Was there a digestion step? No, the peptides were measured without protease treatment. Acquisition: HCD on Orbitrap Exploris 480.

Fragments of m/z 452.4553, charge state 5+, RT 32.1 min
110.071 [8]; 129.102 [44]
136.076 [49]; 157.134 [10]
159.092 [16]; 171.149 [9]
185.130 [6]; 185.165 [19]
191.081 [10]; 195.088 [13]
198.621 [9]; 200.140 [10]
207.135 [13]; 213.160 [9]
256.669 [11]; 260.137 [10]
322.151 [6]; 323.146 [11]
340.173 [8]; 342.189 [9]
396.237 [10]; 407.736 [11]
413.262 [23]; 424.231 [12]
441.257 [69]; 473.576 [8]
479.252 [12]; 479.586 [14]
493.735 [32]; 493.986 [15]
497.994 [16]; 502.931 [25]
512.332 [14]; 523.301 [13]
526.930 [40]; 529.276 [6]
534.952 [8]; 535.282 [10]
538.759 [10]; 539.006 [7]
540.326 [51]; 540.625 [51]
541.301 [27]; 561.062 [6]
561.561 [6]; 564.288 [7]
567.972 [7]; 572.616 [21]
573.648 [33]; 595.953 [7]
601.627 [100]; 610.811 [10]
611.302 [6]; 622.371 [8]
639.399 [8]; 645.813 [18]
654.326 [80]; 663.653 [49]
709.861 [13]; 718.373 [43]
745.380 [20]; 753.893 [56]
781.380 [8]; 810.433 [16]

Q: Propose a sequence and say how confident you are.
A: QRGVVVLAKSYNEQRIRQN
P(correct): 99%

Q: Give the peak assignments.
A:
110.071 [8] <?>; 129.102 [44] <?>
136.076 [49] <imm(Y)>; 157.134 [10] <int. LA-CO>
159.092 [16] <?>; 171.149 [9] <?>
185.130 [6] <int. LA>; 185.165 [19] <int. VL-CO>
191.081 [10] <?>; 195.088 [13] <?>
198.621 [9] <?>; 200.140 [10] <int. AK>
207.135 [13] <?>; 213.160 [9] <int. VL>
256.669 [11] <?>; 260.137 [10] <?>
322.151 [6] <?>; 323.146 [11] <?>
340.173 [8] <?>; 342.189 [9] <b3>
396.237 [10] <?>; 407.736 [11] <y6²⁺>
413.262 [23] <a4>; 424.231 [12] <b4-NH3>
441.257 [69] <b4>; 473.576 [8] <?>
479.252 [12] <y11³⁺>; 479.586 [14] <y11³⁺ M+1>
493.735 [32] <?>; 493.986 [15] <?>
497.994 [16] <?>; 502.931 [25] <y12³⁺>
512.332 [14] <a5>; 523.301 [13] <b5-NH3>
526.930 [40] <?>; 529.276 [6] <y8²⁺>
534.952 [8] <?>; 535.282 [10] <?>
538.759 [10] <?>; 539.006 [7] <?>
540.326 [51] <b5>; 540.625 [51] <y13³⁺>
541.301 [27] <?>; 561.062 [6] <?>
561.561 [6] <?>; 564.288 [7] <?>
567.972 [7] <?>; 572.616 [21] <?>
573.648 [33] <y14³⁺>; 595.953 [7] <?>
601.627 [100] <?>; 610.811 [10] <y9²⁺>
611.302 [6] <?>; 622.371 [8] <b6-NH3>
639.399 [8] <b6>; 645.813 [18] <y10-NH3²⁺>
654.326 [80] <y10²⁺>; 663.653 [49] <?>
709.861 [13] <y11-NH3²⁺>; 718.373 [43] <y11²⁺>
745.380 [20] <y12-NH3²⁺>; 753.893 [56] <y12²⁺>
781.380 [8] <?>; 810.433 [16] <y13²⁺>

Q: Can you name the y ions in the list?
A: y6, y8, y9, y10, y11, y12, y13 and y14.

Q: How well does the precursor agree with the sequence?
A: We calculate m/z 452.4553, so the error is -0.1 ppm.